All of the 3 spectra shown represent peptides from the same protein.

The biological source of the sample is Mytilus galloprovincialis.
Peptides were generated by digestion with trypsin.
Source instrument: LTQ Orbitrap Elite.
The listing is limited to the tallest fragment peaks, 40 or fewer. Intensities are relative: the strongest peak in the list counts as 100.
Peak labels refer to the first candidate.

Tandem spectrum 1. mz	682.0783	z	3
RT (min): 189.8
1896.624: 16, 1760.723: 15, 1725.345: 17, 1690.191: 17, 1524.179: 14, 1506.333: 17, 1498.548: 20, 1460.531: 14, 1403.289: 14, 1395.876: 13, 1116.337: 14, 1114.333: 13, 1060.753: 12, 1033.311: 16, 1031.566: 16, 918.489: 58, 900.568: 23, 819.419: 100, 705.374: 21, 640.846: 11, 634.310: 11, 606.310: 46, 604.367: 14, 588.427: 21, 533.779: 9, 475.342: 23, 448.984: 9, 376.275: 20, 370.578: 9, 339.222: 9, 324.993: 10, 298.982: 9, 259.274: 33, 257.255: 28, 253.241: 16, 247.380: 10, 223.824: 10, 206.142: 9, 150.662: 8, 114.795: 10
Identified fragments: y1 +K(+229.16) (376.28), y2 +V (475.34), y3 +I (588.43), y6 +PSQ (900.57), b3 +(+229.16)-NFD (606.31), b4 +V (705.37), b5 +N (819.42), b6 +V (918.49), b7 +L (1031.57)
Rank 1: (+229.16)-NFDVNVLLPSQIVK(+229.16)
Est. probability: 0.99

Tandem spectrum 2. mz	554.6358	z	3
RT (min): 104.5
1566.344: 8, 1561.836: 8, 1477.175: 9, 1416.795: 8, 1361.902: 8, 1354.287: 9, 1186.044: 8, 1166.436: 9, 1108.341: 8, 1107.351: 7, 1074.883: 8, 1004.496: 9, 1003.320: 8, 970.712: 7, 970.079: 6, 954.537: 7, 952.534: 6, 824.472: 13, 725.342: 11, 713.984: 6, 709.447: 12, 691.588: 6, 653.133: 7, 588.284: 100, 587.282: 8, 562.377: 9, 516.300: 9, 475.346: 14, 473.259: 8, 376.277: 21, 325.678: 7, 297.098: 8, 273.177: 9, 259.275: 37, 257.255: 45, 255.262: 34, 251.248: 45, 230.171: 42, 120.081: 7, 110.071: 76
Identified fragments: y1 +K(+229.16) (376.28), y2 +V (475.35), y3 +S (562.38), y4 +F (709.45), y5 +D (824.47), b3 +(+229.16)-AGD (473.26), b4 +D (588.28), b5 +H (725.34), y3-NH3 2+ (273.18), immonium H (110.07), immonium F (120.08), cleaved tag (230.17)
Rank 1: (+229.16)-AGDDHIDFSVK(+229.16)
Est. probability: 0.99

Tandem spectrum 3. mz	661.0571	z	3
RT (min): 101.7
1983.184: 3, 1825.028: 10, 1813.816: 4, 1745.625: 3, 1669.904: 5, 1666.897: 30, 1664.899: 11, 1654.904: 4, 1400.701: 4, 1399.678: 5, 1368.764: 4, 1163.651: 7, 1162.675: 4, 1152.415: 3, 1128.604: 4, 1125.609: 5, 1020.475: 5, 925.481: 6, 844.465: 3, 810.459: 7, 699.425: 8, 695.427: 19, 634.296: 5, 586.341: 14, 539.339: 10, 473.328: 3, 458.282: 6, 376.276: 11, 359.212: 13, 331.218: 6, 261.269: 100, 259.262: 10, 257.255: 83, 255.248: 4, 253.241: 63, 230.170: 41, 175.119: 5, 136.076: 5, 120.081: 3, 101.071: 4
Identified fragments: y1 +K(+229.16) (376.28), y2 +Y (539.34), y4 +GV (695.43), y5 +D (810.46), y6 +D (925.48), b1 +(+229.16)-E (359.21), b2 +V (458.28), b3 +Q (586.34), b4 +L (699.43), a1 (331.22), immonium Q (101.07), immonium Y (136.08), cleaved tag (230.17)
Rank 1: (+229.16)-EVQLK(+229.16)DDGVYK(+229.16)
Est. probability: 0.99

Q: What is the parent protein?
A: Hemicentin (MGAL_10B080493, A0A8B6D6P0).